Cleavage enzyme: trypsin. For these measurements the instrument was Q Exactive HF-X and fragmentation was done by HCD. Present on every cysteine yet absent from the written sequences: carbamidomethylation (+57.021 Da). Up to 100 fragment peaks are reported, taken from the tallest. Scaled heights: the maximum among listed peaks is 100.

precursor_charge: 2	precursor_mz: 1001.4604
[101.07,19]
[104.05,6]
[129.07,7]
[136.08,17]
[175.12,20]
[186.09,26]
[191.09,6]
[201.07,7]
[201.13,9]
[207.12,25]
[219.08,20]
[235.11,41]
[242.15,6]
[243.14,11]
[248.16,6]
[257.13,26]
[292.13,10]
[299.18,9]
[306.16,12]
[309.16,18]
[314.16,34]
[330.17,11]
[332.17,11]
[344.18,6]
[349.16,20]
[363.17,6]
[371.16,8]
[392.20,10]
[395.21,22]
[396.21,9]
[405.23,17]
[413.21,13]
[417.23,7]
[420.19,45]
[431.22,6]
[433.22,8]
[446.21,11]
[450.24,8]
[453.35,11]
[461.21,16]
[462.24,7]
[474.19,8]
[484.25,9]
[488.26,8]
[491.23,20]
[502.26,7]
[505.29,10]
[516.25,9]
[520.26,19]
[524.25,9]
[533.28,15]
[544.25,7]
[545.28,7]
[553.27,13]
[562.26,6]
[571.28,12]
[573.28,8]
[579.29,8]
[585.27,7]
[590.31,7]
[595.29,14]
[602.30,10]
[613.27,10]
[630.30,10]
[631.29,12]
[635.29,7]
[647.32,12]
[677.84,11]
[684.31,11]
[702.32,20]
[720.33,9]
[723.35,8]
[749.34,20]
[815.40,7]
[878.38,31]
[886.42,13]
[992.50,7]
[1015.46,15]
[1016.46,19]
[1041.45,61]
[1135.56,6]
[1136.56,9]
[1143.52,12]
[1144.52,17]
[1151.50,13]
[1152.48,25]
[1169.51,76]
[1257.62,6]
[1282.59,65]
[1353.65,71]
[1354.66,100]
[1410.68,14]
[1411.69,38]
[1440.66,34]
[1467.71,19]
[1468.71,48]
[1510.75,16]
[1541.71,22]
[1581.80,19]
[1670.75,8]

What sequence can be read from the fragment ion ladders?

Precursor m/z 1001.4604 at 2+ works out to 2000.906 Da neutral mass.

y series read C-terminus first; origin at water plus a proton (19.018):
y1 175.12: +156.10 = R
y2 306.16: +131.04 = M
y3 405.23: +99.07 = V
y4 520.26: +115.03 = D
y5 635.29: +115.03 = D
y6 749.34: +114.05 = N
y7 878.38: +129.04 = E
y8 1041.45: +163.07 = Y
y9 1169.51: +128.06 = Q
y10 1282.59: +113.08 = L/I
y12 1440.66: +158.07 = possibly A + S, or G + T
y13 1541.71: +101.05 = T
y14 1670.75: +129.04 = E
From the end of the y ladder to the whole peptide (MH+): 331.16 = unidentified residues

b ions, from the N-terminus, starting at a proton (1.007):
b2 219.08: +218.07 = possibly A + M(+15.99), or M + S
b3 332.17: +113.09 = L/I
b4 461.21: +129.04 = E
b5 562.26: +101.05 = T
b7 720.33: +158.07 = possibly A + S, or G + T

These steps get as far as {218.07}LET{158.07}LQYENDDVMR, leaving the gaps open. Each L may be isoleucine.

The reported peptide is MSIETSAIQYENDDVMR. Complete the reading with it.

- MS: calculated 218.073, observed 218.07
- SA: calculated 158.069, observed 158.07
Peptide mass: 2000.882 Da (calculated).

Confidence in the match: 99%
Annotated peaks:
101.07 → immonium Q
104.05 → immonium M
136.08 → immonium Y
175.12 → y1
191.09 → a2
201.07 → b2-H2O
219.08 → b2
306.16 → y2
314.16 → b3-H2O
330.17 → int. SIE
332.17 → b3
344.18 → int. IET
405.23 → y3
431.22 → int. SIET
433.22 → a4
461.21 → b4
520.26 → y4
544.25 → b5-H2O
562.26 → b5
635.29 → y5
702.32 → b7-H2O
720.33 → b7
749.34 → y6
815.40 → b8-H2O
878.38 → y7
1041.45 → y8
1151.50 → y9-H2O
1152.48 → y9-NH3
1169.51 → y9
1282.59 → y10
1440.66 → y12
1541.71 → y13
1670.75 → y14